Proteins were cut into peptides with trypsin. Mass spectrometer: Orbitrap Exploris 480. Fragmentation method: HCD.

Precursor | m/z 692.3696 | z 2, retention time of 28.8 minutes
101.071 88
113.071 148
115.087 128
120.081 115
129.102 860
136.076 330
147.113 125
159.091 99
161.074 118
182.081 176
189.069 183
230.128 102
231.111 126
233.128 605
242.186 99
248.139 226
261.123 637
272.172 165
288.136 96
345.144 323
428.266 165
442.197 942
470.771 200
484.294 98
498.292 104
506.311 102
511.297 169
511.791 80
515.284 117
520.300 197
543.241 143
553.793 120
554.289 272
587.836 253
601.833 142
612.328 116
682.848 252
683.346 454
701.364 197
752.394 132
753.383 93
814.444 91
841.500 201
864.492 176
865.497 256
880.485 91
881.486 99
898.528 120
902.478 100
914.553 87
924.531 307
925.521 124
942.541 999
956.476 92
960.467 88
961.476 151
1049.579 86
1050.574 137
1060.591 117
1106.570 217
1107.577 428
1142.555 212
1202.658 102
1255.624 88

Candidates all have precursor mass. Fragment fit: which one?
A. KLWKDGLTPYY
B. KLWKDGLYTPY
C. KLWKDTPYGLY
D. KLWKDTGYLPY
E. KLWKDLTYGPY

KLWKDGLTPYY (A).

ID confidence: almost certain
Fragment annotation:
* 136.08 = Y immonium
* 159.09 = W immonium
* 182.08 = y1
* 242.19 = b2
* 345.14 = y2
* 428.27 = b3
* 442.20 = y3
* 511.30 = b9-18(2+)
* 511.79 = b9-17(2+)
* 520.30 = b9(2+)
* 543.24 = y4
* 601.83 = b10(2+)
* 841.50 = b7
* 924.53 = b8-18
* 925.52 = b8-17
* 942.54 = b8
* 956.48 = y8
* 1142.56 = y9
* 1202.66 = b10